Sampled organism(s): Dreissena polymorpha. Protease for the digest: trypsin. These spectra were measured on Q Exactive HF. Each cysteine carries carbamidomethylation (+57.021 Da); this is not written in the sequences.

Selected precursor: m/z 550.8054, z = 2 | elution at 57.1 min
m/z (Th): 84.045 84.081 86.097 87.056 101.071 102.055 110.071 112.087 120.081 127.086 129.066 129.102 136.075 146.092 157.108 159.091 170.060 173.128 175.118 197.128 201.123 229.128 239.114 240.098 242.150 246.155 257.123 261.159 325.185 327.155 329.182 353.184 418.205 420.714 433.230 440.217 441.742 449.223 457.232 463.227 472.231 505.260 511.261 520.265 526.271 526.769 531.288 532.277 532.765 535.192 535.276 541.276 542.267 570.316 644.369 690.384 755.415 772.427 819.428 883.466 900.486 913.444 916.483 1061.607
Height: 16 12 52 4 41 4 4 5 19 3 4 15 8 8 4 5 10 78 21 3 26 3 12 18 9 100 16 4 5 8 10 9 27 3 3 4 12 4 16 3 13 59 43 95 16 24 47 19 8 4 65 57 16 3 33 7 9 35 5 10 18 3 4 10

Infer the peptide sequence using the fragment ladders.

Precursor (2+) at m/z 550.8054: neutral mass 1099.596 Da.

y series, read from the C-terminus, starting from water plus a proton (19.018):
y1 175.118: +156.100 = R
y2 246.155: +71.037 = A
y4 418.205: +172.050 = a mass that would fit D + G
y5 531.288: +113.083 = L/I
y6 644.369: +113.081 = L/I
y7 772.427: +128.058 = Q
y8 900.486: +128.059 = Q
Step from the final y ion to the whole peptide (MH+): 200.12 = a mass that would fit L/I + S, or T + V

b ladder, read from the N-terminal end, beginning with a proton (1.007):
b2 201.123: +200.116 = a mass that would fit L/I + S, or T + V
b3 329.182: +128.059 = Q
b5 570.316: +241.134 = a mass that would fit L/I + Q

The steps fix [200.116 Da]QQLL[172.050 Da]AR, where a mass stands for residues that they leave open. Each L may be isoleucine.

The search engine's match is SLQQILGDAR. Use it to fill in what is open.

Gap 200.116 -> SL (200.116)
Gap 172.050 -> GD (172.048)
Whole peptide: calculated 1099.599 Da, measured 1099.596.

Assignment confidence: 0.99
Explained peaks: 84.045 (immonium Q-NH3), 86.097 (immonium L/I), 101.071 (immonium Q), 112.087 (immonium R-NH3), 157.108 (y1-H2O), 173.128 (a2), 175.118 (y1), 201.123 (b2), 229.128 (y2-NH3), 242.150 (int. LQ), 246.155 (y2), 257.123 (int. QQ), 329.182 (b3), 418.205 (y4), 440.217 (b4-NH3), 441.742 (y8-H2O++), 531.288 (y5), 570.316 (b5), 644.369 (y6), 772.427 (y7), 883.466 (y8-NH3), 900.486 (y8)